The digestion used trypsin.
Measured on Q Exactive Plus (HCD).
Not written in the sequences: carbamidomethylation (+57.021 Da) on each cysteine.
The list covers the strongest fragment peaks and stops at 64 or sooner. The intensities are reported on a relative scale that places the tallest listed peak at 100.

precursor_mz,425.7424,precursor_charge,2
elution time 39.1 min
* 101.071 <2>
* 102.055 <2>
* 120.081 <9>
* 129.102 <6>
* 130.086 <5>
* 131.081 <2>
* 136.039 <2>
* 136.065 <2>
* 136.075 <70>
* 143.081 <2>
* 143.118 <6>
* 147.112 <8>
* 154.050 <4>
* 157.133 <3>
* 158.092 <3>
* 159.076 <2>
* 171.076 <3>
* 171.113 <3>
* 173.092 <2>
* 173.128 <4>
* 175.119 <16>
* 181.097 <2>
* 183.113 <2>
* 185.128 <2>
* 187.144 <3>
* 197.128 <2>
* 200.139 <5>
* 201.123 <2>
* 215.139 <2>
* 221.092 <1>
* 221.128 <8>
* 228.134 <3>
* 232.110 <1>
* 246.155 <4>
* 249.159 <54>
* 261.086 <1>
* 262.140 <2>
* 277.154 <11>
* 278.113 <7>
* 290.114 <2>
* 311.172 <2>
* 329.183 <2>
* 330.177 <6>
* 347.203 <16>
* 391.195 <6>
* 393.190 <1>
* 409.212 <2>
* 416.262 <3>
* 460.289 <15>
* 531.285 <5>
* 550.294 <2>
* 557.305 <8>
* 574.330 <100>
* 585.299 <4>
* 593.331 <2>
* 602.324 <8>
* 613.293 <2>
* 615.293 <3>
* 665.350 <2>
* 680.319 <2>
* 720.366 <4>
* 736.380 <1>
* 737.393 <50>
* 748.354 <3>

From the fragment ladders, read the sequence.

The precursor at m/z 425.7424, charge 2+, has a neutral mass of 849.470 Da.

y series, read from the C-terminus, beginning at water plus a proton (19.018):
y1 175.119: +156.101 = R
y2 246.155: +71.036 = A
y3 347.203: +101.048 = T
y4 460.289: +113.086 = L/I
y5 574.330: +114.041 = N
y6 737.393: +163.063 = Y
Beyond the last y ion, up to the whole peptide (MH+): 113.08 = L/I

b series, N-terminal residue first, counted from a proton (1.007):
b2 277.154: +276.147 = possibly L/I + Y
b3 391.195: +114.041 = N

The matched peptide is IYNITAR, calculated mass 849.471 Da. The ladders do not distinguish L from I.

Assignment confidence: 0.99
Assigned peaks:
574.330 y5
136.075 Y immonium
249.159 a2
737.393 y6
347.203 y3
175.119 y1
460.289 y4
277.154 b2
557.305 y5-NH3
278.113 int YN
330.177 y3-NH3
391.195 b3
200.139 int NI-CO
720.366 y6-NH3
246.155 y2
228.134 int NI
158.092 y1-NH3
187.144 int IT-CO
173.092 int TA
197.128 int IT-H2O
311.172 int NIT-H2O
215.139 int IT
329.183 int NIT